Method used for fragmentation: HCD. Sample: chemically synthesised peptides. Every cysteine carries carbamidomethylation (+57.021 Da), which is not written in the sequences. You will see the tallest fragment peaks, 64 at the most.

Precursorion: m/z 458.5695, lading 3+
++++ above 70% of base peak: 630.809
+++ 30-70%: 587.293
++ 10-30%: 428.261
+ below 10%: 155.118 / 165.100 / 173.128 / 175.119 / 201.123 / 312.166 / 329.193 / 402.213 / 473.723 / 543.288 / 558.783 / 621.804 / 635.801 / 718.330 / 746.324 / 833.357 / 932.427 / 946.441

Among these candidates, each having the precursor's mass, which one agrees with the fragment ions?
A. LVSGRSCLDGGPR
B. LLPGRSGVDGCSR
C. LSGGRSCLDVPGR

C, peptide LSGGRSCLDVPGR. The number of matched b and y ions is 4 for A, 2 for B and 12 for C.

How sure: high
Peak labels: 165.10 [y3^2], 173.13 [a2], 175.12 [y1], 201.12 [b2], 312.17 [y3-17], 329.19 [y3], 428.26 [y4], 473.72 [b9^2], 543.29 [y5], 558.78 [y10^2], 587.29 [y11^2], 621.80 [y12-18^2], 630.81 [y12^2], 718.33 [b7], 946.44 [b9]